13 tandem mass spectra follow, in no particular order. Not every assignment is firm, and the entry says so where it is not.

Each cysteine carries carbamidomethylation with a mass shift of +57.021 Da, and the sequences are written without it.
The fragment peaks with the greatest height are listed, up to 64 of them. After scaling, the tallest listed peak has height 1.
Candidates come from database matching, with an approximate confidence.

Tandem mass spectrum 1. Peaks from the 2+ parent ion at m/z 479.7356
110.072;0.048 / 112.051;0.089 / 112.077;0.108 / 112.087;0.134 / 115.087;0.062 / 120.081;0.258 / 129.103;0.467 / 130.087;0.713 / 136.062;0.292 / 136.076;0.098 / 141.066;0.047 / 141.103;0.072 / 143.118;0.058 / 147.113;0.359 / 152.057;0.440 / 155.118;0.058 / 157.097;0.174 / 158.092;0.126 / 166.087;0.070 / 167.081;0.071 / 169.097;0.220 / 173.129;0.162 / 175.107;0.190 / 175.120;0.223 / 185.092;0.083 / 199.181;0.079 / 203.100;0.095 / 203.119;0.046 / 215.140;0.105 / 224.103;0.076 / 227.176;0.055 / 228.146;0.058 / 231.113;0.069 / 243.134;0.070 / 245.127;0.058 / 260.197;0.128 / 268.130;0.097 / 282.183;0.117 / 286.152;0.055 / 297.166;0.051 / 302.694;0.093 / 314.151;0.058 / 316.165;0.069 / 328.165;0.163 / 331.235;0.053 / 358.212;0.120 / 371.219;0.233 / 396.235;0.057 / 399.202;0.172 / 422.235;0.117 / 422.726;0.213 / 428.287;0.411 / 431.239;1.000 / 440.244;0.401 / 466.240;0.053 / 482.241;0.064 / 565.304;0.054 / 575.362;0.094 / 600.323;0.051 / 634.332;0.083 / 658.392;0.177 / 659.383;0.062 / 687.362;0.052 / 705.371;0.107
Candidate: TTT[+79.9663]FPAIK (60%); else TT[+79.9663]TFPAIK (20%); else T[+79.9663]TTFPAIK (20%)
Neutral mass: 957.457 Da
Interpreted peaks for the first candidate: {"y1+ +K": 147.11, "y2+ +I": 260.20, "y3+ +A": 331.24, "y4+ +P": 428.29, "b2+ +TT": 203.10, "y1-H2O+": 129.10, "y1-NH3+": 130.09, "y6-H3PO4+": 658.39, "b2-H2O+": 185.09, "a2+": 175.11, "PAI internal": 282.18, "FPA internal": 316.17, "immonium F": 120.08}

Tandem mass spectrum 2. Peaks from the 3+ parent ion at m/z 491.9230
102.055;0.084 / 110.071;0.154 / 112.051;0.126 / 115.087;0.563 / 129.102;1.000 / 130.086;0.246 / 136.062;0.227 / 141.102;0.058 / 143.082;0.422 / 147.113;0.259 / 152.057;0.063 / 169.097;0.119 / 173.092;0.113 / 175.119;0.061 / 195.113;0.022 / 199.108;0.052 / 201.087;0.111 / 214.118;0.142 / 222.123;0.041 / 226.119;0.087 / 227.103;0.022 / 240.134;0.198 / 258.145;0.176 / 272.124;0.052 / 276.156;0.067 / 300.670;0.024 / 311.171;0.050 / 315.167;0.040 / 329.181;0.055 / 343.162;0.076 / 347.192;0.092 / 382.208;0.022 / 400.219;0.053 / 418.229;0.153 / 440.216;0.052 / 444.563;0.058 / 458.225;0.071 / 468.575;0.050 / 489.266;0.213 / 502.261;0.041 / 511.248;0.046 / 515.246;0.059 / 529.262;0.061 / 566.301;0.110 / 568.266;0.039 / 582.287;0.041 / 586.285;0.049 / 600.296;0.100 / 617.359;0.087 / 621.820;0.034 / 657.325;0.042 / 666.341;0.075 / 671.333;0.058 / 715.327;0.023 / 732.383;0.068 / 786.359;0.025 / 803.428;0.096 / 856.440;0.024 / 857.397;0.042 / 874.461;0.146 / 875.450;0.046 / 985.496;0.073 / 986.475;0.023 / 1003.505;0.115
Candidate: AAAEKEAADKAAAEK (99%)
PTMs: none
Calculated mass: 1472.7471 Da
Intensity explained: 74%
Neutral mass: 1472.747 Da
Interpreted peaks: {"y1+ +K": 147.11, "y2+ +E": 276.16, "y3+ +A": 347.19, "y4+ +A": 418.23, "y5+ +A": 489.27, "y6+ +K": 617.36, "y7+ +D": 732.38, "y8+ +A": 803.43, "y9+ +A": 874.46, "y10+ +E": 1003.51, "y10++": 502.26, "y11++ +K": 566.30, "y13++ +AE": 666.34, "y13+++": 444.56, "b2+ +AA": 143.08, "b3+ +A": 214.12, "b4+ +E": 343.16, "b6+ +KE": 600.30, "b7+ +A": 671.33, "b9+ +AD": 857.40, "b10+ +K": 985.50, "y1-H2O+": 129.10, "y1-NH3+": 130.09, "y2-H2O+": 258.15, "y3-H2O+": 329.18, "y4-H2O+": 400.22, "y6-NH3++": 300.67, "y9-H2O+": 856.44, "y10-NH3+": 986.48, "y12-H2O++": 621.82, "b6-H2O+": 582.29, "a2+": 115.09, "a4+": 315.17, "AE-CO internal": 173.09, "AE internal": 201.09, "AAE internal": 272.12, "AEKE internal": 458.23, "immonium E": 102.06}

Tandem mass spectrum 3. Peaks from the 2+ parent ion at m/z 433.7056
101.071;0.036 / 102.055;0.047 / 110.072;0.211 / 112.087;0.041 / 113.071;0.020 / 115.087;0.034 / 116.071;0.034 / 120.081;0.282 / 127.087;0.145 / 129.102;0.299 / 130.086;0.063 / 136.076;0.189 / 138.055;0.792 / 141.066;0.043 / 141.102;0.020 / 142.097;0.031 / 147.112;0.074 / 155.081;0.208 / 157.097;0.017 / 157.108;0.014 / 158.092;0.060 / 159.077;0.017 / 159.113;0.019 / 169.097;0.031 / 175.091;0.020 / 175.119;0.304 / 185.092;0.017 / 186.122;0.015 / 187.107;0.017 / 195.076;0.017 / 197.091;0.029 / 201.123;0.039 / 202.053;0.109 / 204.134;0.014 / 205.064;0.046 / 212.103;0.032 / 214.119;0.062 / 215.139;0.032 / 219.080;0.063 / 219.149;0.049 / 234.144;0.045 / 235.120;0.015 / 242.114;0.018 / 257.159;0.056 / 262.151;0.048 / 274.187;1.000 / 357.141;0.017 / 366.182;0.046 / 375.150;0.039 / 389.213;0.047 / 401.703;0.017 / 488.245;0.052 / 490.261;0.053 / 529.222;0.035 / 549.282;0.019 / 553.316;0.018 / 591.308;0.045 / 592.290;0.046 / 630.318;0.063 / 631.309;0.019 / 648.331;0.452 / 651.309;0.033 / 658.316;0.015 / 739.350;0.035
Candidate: AM[+15.9949]GTTDVR (99%)
PTMs: oxidation on M2
Calculated mass: 865.3964 Da
Intensity explained: 44%
Neutral mass: 865.397 Da
Interpreted peaks: {"y1+ +R": 175.12, "y2+ +V": 274.19, "y3+ +D": 389.21, "y4+ +T": 490.26, "y5+ +T": 591.31, "y6+ +G": 648.33, "b2+ +AM[+15.9949]": 219.08, "y1-H2O+": 157.11, "y1-NH3+": 158.09, "y2-NH3+": 257.16, "y6-H2O+": 630.32, "y6-NH3+": 631.31, "b2-CH4SO+": 155.08, "b3-CH4SO+": 212.10, "b6-CH4SO+": 529.22, "precursor-CH4SO++": 401.70, "GTTD internal": 375.15, "immonium R-NH3": 112.09}

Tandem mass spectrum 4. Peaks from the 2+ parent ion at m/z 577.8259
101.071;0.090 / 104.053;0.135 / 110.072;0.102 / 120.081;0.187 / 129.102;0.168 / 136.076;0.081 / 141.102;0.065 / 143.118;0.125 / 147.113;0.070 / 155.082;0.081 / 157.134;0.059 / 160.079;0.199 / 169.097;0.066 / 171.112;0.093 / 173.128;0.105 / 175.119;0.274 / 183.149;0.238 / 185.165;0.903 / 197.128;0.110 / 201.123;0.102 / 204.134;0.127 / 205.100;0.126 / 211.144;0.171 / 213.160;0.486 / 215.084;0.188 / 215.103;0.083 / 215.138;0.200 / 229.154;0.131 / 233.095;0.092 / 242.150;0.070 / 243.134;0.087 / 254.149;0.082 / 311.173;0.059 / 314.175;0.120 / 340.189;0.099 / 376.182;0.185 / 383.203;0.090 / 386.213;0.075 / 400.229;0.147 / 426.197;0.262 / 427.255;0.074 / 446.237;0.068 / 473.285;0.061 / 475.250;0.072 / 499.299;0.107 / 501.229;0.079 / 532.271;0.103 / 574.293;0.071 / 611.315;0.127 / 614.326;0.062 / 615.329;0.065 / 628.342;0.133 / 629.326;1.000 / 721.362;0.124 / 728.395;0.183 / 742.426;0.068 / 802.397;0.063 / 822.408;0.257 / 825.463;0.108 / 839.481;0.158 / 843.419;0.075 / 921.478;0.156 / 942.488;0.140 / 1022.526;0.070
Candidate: IVVDVPGVGDGK (99%)
PTMs: none
Calculated mass: 1153.6343 Da
Intensity explained: 43%
Neutral mass: 1153.637 Da
Interpreted peaks: {"y1+ +K": 147.11, "y2+ +G": 204.13, "y4+ +GD": 376.18, "y5+ +V": 475.25, "y6+ +G": 532.27, "y7+ +P": 629.33, "y8+ +V": 728.40, "y9+ +D": 843.42, "y10+ +V": 942.49, "b2+ +IV": 213.16, "b4+ +VD": 427.26, "y1-H2O+": 129.10, "y7-H2O+": 611.32, "a2+": 185.17, "VPG internal": 254.15, "PGVG internal": 311.17, "PGVGD internal": 426.20}

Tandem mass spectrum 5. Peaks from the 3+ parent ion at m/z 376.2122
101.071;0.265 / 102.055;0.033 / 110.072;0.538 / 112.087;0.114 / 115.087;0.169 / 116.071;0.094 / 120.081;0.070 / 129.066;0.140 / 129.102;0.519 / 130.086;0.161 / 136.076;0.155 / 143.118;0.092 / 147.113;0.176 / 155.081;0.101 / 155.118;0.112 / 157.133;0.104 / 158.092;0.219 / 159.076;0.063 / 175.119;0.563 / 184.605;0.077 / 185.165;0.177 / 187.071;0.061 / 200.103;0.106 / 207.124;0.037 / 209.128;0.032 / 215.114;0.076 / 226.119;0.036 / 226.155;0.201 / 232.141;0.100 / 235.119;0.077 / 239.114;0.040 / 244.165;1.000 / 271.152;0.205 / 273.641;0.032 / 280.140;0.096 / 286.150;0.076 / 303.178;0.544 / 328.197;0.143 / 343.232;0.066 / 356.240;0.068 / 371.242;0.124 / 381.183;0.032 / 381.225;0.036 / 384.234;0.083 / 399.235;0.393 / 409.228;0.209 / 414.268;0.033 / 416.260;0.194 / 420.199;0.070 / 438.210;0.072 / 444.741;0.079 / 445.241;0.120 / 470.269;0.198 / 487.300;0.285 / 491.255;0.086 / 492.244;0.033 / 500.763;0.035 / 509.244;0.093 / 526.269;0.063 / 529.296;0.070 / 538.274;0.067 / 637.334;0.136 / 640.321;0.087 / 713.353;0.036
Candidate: KAGAAAQDAVPK (99%)
PTMs: none
Calculated mass: 1125.6142 Da
Intensity explained: 38%
Neutral mass: 1125.615 Da
Interpreted peaks: {"y1+ +K": 147.11, "y2+ +P": 244.17, "y3+ +V": 343.23, "y4+ +A": 414.27, "y5+ +D": 529.30, "b4+": 328.20, "b5+ +A": 399.24, "b6+ +A": 470.27, "b8+ +QD": 713.35, "y1-H2O+": 129.10, "y1-NH3+": 130.09, "y2-H2O+": 226.16, "y6-NH3+": 640.32, "y11-NH3++": 491.26, "b3-H2O++": 120.08, "b5-H2O+": 381.23, "AGA internal": 200.10, "immonium Q": 101.07}

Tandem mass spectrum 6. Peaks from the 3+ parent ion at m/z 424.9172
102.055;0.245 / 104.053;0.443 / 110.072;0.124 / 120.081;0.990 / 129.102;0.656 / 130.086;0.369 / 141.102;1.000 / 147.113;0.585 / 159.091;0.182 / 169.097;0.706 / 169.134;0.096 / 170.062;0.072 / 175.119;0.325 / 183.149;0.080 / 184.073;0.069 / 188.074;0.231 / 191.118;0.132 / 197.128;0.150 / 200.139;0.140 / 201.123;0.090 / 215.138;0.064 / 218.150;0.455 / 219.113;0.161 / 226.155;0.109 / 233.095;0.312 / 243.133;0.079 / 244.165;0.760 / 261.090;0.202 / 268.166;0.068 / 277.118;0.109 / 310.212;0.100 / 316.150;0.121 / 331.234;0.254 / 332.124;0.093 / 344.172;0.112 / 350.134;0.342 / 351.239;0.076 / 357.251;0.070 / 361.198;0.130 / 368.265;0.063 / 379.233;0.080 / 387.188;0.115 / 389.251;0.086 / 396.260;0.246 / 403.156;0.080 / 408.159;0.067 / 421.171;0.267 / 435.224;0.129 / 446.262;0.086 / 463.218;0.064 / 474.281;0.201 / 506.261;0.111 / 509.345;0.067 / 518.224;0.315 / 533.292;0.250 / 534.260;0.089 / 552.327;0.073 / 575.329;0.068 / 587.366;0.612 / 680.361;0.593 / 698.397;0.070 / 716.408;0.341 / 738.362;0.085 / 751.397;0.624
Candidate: KAPVIEFMIPK (99%)
PTMs: none
Calculated mass: 1271.7312 Da
Intensity explained: 34%
Neutral mass: 1271.730 Da
Interpreted peaks: {"y1+ +K": 147.11, "y2+ +P": 244.17, "y3+ +I": 357.25, "b2+ +KA": 200.14, "b4+ +PV": 396.26, "b5+ +I": 509.35, "y1-H2O+": 129.10, "y1-NH3+": 130.09, "y2-H2O+": 226.16, "b4-NH3+": 379.23, "a4+": 368.27, "APV internal": 268.17, "PVI internal": 310.21, "EFM internal": 408.16, "immonium E": 102.06, "immonium M": 104.05, "immonium F": 120.08}

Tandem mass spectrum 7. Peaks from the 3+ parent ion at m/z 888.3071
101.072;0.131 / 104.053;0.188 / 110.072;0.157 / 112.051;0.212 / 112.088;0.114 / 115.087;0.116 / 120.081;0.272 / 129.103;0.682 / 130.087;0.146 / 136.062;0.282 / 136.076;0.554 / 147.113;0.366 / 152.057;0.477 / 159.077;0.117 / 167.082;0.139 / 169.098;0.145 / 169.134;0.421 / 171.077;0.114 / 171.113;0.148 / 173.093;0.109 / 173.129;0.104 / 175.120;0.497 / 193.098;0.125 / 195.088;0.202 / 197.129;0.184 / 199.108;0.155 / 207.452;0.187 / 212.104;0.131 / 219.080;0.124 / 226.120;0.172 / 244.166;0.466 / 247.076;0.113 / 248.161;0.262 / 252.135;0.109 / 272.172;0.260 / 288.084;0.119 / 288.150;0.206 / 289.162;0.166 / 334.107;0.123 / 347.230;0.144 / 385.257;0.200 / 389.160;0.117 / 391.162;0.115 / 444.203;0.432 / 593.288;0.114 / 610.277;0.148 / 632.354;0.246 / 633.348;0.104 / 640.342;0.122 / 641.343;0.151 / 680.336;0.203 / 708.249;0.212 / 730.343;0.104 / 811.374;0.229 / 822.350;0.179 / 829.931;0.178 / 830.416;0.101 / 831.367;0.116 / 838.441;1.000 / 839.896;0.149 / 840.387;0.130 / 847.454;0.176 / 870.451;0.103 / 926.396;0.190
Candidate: RMSS[+79.9663]PS[+79.9663]PEGDDGDDMDMSMDVTK (70%); else RMS[+79.9663]SPS[+79.9663]PEGDDGDDMDMSMDVTK (20%)
Neutral mass: 2661.899 Da
Interpreted peaks for the first candidate: {"y1+ +K": 147.11, "y2+ +T": 248.16, "y3+ +V": 347.23, "y6+ +SMD": 680.34, "y7+ +M": 811.37, "y8+ +D": 926.40, "b2+ +RM": 288.15, "y1-H2O+": 129.10, "y1-NH3+": 130.09, "b4-H3PO4+": 444.20, "b6-H3PO4+": 708.25, "immonium M": 104.05, "immonium R-NH3": 112.09}

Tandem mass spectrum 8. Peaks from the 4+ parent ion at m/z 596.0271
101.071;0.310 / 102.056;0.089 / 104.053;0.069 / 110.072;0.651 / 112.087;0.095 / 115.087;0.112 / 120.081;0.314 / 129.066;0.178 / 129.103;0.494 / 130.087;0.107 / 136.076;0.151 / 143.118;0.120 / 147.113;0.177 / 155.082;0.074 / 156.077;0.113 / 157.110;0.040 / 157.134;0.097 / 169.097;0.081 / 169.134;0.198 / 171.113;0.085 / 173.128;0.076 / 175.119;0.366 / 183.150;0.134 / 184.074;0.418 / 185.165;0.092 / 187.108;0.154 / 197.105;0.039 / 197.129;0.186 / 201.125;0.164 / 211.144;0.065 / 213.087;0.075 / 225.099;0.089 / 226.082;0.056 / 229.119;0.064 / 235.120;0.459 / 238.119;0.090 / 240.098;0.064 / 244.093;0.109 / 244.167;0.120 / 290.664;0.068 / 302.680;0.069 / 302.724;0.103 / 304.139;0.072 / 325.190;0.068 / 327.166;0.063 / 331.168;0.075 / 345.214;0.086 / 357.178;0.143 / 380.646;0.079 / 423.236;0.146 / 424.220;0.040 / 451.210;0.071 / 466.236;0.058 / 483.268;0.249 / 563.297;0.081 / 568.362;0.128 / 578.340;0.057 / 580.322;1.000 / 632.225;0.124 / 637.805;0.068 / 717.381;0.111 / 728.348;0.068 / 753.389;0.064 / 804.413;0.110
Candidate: HPS[+79.9663]FTQQAIQDLMSHPPPNR (75%); else HPSFT[+79.9663]QQAIQDLMSHPPPNR (15%)
Neutral mass: 2380.079 Da
Interpreted peaks for the first candidate: {"y1+ +R": 175.12, "y4+ +PPN": 483.27, "y5+ +P": 580.32, "y5++": 290.66, "y6+ +H": 717.38, "y7+ +S": 804.41, "b2+ +HP": 235.12, "y1-H2O+": 157.11, "y5-NH3+": 563.30, "y11-NH3++": 637.81, "b3-H3PO4+": 304.14, "b4-H3PO4+": 451.21, "b5-H2O+": 632.23, "b6-H2O++": 380.65, "SH-CO internal": 197.11, "DL-CO internal": 201.13, "SH internal": 225.10, "DL internal": 229.12, "QD internal": 244.09, "IQD internal": 357.18, "immonium Q": 101.07, "immonium M": 104.05, "immonium H": 110.07, "immonium R-NH3": 112.09, "immonium F": 120.08}

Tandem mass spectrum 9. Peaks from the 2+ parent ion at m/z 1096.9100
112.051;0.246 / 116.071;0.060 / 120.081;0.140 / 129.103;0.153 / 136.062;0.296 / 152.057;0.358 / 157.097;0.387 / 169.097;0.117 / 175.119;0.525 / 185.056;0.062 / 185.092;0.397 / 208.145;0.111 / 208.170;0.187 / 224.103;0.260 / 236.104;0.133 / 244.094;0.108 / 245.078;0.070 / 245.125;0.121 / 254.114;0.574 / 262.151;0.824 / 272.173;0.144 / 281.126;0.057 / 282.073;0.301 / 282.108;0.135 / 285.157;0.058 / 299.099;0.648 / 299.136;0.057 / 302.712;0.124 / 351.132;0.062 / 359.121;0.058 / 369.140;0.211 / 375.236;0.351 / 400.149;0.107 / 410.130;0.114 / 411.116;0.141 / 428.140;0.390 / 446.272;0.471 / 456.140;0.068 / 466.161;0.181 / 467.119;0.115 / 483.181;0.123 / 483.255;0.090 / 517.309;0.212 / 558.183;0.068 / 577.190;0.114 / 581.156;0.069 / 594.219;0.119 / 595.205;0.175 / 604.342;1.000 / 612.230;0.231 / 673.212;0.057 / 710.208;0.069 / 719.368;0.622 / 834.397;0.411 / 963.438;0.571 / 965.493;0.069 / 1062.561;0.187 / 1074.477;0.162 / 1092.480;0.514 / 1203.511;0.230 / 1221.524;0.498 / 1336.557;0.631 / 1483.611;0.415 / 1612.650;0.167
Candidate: SPS[+79.9663]DNEFDEEEDDSAAISR (98%)
PTMs: phosphorylation on S3
Calculated mass: 2191.8067 Da
Intensity explained: 65%
Neutral mass: 2191.805 Da
Interpreted peaks: {"y1+ +R": 175.12, "y2+ +S": 262.15, "y3+ +I": 375.24, "y4+ +A": 446.27, "y5+ +A": 517.31, "y6+ +S": 604.34, "y7+ +D": 719.37, "y8+ +D": 834.40, "y9+ +E": 963.44, "y10+ +E": 1092.48, "y11+ +E": 1221.52, "y12+ +D": 1336.56, "y13+ +F": 1483.61, "y14+ +E": 1612.65, "b2+ +SP": 185.09, "b4+ +S[+79.9663]D": 467.12, "b5+ +N": 581.16, "b6+ +E": 710.21, "y2-NH3+": 245.13, "y10-H2O+": 1074.48, "y11-H2O+": 1203.51, "b3-H3PO4+": 254.11, "b4-H3PO4+": 369.14, "b5-H3PO4+": 483.18, "b6-H3PO4+": 612.23, "a2+": 157.10, "NE internal": 244.09, "DE internal": 245.08, "DNE internal": 359.12, "immonium F": 120.08}

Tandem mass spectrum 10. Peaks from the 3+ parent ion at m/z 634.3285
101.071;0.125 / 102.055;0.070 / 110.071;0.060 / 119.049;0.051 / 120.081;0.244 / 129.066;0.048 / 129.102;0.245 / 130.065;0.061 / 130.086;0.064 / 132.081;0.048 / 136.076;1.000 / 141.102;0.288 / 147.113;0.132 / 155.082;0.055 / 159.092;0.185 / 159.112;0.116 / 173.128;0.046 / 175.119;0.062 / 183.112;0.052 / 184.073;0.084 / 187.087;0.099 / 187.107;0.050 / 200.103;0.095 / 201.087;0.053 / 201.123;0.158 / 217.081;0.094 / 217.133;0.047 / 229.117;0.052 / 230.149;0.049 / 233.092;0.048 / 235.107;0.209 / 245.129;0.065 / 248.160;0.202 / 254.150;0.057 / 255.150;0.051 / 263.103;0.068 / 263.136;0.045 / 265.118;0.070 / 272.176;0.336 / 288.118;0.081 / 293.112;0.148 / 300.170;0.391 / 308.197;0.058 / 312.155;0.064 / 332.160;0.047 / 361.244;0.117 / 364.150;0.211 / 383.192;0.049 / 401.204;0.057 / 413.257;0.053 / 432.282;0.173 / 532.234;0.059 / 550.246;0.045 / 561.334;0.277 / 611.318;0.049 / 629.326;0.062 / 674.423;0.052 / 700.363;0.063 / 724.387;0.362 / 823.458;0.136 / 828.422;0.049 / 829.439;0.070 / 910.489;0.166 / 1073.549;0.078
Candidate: LWLSEAQYSVYEALTK (99%)
PTMs: none
Calculated mass: 1899.9618 Da
Intensity explained: 68%
Neutral mass: 1899.964 Da
Interpreted peaks: {"y1+ +K": 147.11, "y2+ +T": 248.16, "y3+ +L": 361.24, "y4+ +A": 432.28, "y6+ +YE": 724.39, "y7+ +V": 823.46, "y8+ +S": 910.49, "y9+ +Y": 1073.55, "b2+ +LW": 300.17, "b3+ +L": 413.26, "b5+ +SE": 629.33, "b6+ +A": 700.36, "b7+ +Q": 828.42, "y1-H2O+": 129.10, "y1-NH3+": 130.09, "y2-H2O+": 230.15, "b5-H2O+": 611.32, "a2+": 272.18, "SV-CO internal": 159.11, "LS-CO internal": 173.13, "LS-H2O internal": 183.11, "SV internal": 187.11, "AQ internal": 200.10, "EA internal": 201.09, "LS internal": 201.12, "SE internal": 217.08, "YE-CO internal": 265.12, "SEA internal": 288.12, "YE internal": 293.11, "YEA internal": 364.15, "LSEA internal": 401.20, "immonium Q": 101.07, "immonium E": 102.06, "immonium Y": 136.08, "immonium W": 159.09}

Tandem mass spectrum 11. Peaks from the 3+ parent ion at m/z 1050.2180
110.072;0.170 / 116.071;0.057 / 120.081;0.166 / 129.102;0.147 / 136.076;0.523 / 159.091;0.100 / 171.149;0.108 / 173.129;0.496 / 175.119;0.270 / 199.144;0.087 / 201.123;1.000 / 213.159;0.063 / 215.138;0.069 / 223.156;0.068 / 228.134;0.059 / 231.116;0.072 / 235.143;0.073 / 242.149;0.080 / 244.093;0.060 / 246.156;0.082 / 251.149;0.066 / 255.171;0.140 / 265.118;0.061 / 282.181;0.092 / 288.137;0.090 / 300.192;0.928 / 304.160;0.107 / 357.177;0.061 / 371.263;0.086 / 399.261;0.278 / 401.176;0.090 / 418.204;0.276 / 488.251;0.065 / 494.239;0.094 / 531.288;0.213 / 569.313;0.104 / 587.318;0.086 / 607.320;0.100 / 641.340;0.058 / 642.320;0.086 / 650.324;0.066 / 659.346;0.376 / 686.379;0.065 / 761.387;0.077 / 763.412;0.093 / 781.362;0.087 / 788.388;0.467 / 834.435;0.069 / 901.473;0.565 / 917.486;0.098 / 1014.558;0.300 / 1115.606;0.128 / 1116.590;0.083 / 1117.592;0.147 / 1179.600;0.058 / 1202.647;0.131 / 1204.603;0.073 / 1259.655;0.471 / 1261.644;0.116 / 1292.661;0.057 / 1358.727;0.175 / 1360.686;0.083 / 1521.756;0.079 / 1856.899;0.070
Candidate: SLVVMGVADAVHIATYYVGSTLLEQLNER (99%)
PTMs: none
Calculated mass: 3147.6274 Da
Intensity explained: 78%
Neutral mass: 3147.632 Da
Interpreted peaks: {"y1+ +R": 175.12, "y2+ +E": 304.16, "y3+ +N": 418.20, "y4+ +L": 531.29, "y5+ +Q": 659.35, "y6+ +E": 788.39, "y7+ +L": 901.47, "y8+ +L": 1014.56, "y9+ +T": 1115.61, "y10+ +S": 1202.65, "y11+ +G": 1259.66, "y12+ +V": 1358.73, "b2+ +SL": 201.12, "b3+ +V": 300.19, "b4+ +V": 399.26, "b6+ +MG": 587.32, "y3-NH3+": 401.18, "y5-H2O+": 641.34, "y5-NH3+": 642.32, "b3-H2O+": 282.18, "b6-H2O+": 569.31, "a2+": 173.13, "a4+": 371.26, "VV-CO internal": 171.15, "VV internal": 199.14, "LV internal": 213.16, "TL internal": 215.14, "HI-CO internal": 223.16, "LN internal": 228.13, "VM internal": 231.12, "QL internal": 242.15, "NE internal": 244.09, "HI internal": 251.15, "TY internal": 265.12, "VMG internal": 288.14, "LNE internal": 357.18, "immonium H": 110.07, "immonium Y": 136.08}

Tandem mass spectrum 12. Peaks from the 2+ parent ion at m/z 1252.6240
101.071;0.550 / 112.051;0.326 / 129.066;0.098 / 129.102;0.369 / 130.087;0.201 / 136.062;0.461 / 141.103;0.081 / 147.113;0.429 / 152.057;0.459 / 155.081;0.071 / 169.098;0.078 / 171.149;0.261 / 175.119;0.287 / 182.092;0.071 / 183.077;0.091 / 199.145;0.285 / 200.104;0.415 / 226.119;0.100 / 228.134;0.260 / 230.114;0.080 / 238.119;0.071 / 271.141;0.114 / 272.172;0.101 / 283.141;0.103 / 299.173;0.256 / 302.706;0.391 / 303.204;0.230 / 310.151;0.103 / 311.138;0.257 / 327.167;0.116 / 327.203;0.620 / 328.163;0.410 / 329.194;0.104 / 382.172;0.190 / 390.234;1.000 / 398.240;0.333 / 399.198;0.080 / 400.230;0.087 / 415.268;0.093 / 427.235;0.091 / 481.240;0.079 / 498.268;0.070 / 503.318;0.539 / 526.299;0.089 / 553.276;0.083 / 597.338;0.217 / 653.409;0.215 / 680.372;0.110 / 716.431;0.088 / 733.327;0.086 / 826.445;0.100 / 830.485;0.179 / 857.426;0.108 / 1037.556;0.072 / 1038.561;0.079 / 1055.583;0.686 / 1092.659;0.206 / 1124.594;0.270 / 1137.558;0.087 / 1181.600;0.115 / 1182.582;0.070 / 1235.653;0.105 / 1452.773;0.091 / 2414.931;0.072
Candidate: VVQAQATQQTVQS[+79.9663]PQNNVISGVK (95%)
PTMs: phosphorylation on S13
Calculated mass: 2503.2432 Da
Intensity explained: 63%
Neutral mass: 2503.233 Da
Interpreted peaks: {"y1+ +K": 147.11, "y3+ +GV": 303.20, "y4+ +S": 390.23, "y5+ +I": 503.32, "y7+ +NV": 716.43, "y8+ +N": 830.49, "y10+ +PQ": 1055.58, "b2+ +VV": 199.15, "b3+ +Q": 327.20, "b4+ +A": 398.24, "b5+ +Q": 526.30, "b6+ +A": 597.34, "b8+ +TQ": 826.45, "y1-H2O+": 129.10, "y1-NH3+": 130.09, "y10-NH3+": 1038.56, "y11-H3PO4+": 1124.59, "y14-H3PO4+": 1452.77, "b7-H2O+": 680.37, "b10-H2O+": 1037.56, "a2+": 171.15, "QA internal": 200.10, "PQ internal": 226.12, "VQ internal": 228.13, "TQ internal": 230.11, "AQA internal": 271.14, "VQA internal": 299.17, "QAQ internal": 328.16, "QAQA internal": 399.20, "PQNNV internal": 553.28, "immonium Q": 101.07}

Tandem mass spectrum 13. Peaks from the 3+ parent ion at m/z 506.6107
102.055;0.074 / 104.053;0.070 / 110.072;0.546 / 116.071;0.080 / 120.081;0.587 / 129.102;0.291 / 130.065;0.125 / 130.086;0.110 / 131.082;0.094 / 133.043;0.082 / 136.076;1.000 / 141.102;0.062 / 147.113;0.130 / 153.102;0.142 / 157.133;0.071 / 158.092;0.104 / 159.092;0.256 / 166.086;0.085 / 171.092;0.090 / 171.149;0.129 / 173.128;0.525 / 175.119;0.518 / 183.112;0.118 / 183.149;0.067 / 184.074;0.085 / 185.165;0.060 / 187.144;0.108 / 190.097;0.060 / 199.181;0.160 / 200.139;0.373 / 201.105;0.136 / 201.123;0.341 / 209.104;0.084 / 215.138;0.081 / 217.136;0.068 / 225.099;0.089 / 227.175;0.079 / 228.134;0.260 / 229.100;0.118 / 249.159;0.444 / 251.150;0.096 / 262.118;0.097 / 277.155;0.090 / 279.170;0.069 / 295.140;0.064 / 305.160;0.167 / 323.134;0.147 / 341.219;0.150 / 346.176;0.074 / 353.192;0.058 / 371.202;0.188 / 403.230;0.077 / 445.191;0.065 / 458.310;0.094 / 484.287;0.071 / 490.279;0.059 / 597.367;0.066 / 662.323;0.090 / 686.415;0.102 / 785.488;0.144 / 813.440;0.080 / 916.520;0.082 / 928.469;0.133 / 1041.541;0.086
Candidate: LYSLLDTDILHSK (99%)
PTMs: none
Calculated mass: 1516.8137 Da
Intensity explained: 33%
Neutral mass: 1516.810 Da
Interpreted peaks: {"y1+ +K": 147.11, "y3+ +HS": 371.20, "y4+ +L": 484.29, "y5+ +I": 597.37, "y7+ +TD": 813.44, "y8+ +D": 928.47, "y9+ +L": 1041.54, "b2+ +LY": 277.16, "y1-H2O+": 129.10, "y1-NH3+": 130.09, "y3-H2O+": 353.19, "b3-H2O+": 346.18, "a2+": 249.16, "LDTD internal": 445.19, "immonium H": 110.07, "immonium Y": 136.08}

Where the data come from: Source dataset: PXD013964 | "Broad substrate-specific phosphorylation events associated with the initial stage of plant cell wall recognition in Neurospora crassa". This sample is of Neurospora crassa origin. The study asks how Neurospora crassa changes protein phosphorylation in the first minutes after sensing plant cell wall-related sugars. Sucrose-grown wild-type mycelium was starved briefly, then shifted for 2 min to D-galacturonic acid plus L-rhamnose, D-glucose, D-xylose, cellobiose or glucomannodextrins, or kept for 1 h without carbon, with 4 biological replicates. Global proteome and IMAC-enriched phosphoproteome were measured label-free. Proteolysis: trypsin. The peptides were measured on Q Exactive.